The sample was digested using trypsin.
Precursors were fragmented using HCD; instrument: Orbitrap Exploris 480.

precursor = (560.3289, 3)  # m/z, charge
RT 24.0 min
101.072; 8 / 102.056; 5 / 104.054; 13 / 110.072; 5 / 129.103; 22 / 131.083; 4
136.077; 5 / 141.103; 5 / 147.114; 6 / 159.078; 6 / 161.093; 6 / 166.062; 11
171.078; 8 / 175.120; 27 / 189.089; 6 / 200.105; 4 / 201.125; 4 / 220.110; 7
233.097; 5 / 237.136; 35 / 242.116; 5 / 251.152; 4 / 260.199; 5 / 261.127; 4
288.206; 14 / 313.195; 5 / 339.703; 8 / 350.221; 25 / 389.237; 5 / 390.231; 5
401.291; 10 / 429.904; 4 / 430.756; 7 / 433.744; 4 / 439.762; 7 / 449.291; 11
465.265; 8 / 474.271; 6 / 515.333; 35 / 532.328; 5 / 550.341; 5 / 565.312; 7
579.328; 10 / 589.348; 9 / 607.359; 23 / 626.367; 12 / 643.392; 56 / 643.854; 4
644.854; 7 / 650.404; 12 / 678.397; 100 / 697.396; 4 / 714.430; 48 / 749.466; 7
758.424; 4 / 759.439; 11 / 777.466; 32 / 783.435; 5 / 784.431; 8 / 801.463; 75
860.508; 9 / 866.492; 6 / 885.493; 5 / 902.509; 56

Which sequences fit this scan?
VHIVTGAVTSAQNIIR [confident, 99%]

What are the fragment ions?
101.072: imm Q, 110.072: imm H, 131.083: TG-CO internal, 159.078: TG internal, 161.093: TS-CO internal, 171.078: TS-H2O internal, 175.120: y1, 189.089: TS internal, 200.105: AQ internal, 201.125: VT internal, 237.136: b2, 251.152: HI internal, 288.206: y2, 339.703: b7++, 350.221: b3, 389.237: b8++, 401.291: y3, 430.756: b9-H2O++, 439.762: b9++, 449.291: b4, 474.271: b10-H2O++, 515.333: y4, 532.328: b5-H2O, 550.341: b5, 589.348: b6-H2O, 607.359: b6, 626.367: y5-NH3, 643.392: y5, 650.404: a7, 678.397: b7, 697.396: y6-NH3, 714.430: y6, 749.466: a8, 777.466: b8, 784.431: y7-NH3, 801.463: y7, 860.508: b9-H2O, 885.493: y8-NH3, 902.509: y8

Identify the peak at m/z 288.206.
The peak at m/z 288.206 is y2: the last 2 residues (IR), charge 1+.